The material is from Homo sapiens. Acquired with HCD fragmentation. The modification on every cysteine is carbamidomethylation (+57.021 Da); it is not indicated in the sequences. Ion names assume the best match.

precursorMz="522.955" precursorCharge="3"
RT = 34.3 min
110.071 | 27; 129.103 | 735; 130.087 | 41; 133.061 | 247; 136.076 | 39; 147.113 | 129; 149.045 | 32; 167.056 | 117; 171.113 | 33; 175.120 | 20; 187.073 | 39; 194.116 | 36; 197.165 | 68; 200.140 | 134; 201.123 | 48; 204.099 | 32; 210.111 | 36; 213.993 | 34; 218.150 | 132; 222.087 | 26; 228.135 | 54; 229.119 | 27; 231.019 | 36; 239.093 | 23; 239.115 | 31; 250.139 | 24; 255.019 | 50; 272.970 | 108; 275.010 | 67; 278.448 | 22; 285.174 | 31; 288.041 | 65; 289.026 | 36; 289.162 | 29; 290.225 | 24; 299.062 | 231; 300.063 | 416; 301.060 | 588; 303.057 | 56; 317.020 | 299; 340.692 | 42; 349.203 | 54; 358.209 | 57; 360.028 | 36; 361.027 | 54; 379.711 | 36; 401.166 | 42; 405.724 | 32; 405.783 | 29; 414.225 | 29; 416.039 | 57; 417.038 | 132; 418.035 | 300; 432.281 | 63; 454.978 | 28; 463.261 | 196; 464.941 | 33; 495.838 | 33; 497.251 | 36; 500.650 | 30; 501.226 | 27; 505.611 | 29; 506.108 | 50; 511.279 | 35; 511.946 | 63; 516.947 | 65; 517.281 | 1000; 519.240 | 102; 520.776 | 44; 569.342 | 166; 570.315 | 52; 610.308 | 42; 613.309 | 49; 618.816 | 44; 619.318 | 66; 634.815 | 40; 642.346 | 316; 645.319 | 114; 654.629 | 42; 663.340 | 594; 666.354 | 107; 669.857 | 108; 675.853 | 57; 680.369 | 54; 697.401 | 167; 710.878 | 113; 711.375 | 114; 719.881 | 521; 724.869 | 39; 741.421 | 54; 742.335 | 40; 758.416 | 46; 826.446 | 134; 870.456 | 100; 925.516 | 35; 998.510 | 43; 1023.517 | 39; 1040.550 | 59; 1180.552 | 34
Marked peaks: y1 +K 147.113, y2 +A 218.150, y4 +TL 432.281, y5 +H 569.342, y5 2+ 285.174, y6 +Q 697.401, y6 2+ 349.203, y7 +E 826.446, y8 +V 925.516, y8 2+ 463.261, y9 +D 1040.550, y9 2+ 520.776, y10 2+ +V 570.315, y12 2+ +GE 663.340, y13 2+ +I 719.881, b6 642.346, b7 +V 741.421, b8 +E 870.456, b9 +Q 998.510, b11 2+ +HT 618.816, b13 2+ +LA 710.878, y1-H2O 129.103, y1-NH3 130.087, y2-H2O 200.140, y2-NH3 201.123, y6-NH3 680.369, y6-NH3 2+ 340.692, y9-NH3 1023.517, y13-NH3 2+ 711.375, b11-NH3 2+ 610.308, b12-H2O 2+ 666.354, precursor-H2O 3+ 516.947, precursor-NH3 3+ 517.281, int(IG) 171.113, int(GE) 187.073, int(EV) 229.119, int(HT) 239.115, int(GEVD) 401.166, immonium H 110.071, b11 2+ isotope 619.318
First choice: KIGEVDVEQHTLAK
Confidence in the match: 99%
Runners-up: none close
Molecular formula: C68H115N19O23 | Backbone bonds with an ion: 12 of 13 | Taxon: Homo sapiens | Order not fixed by the main ion series: G3-E4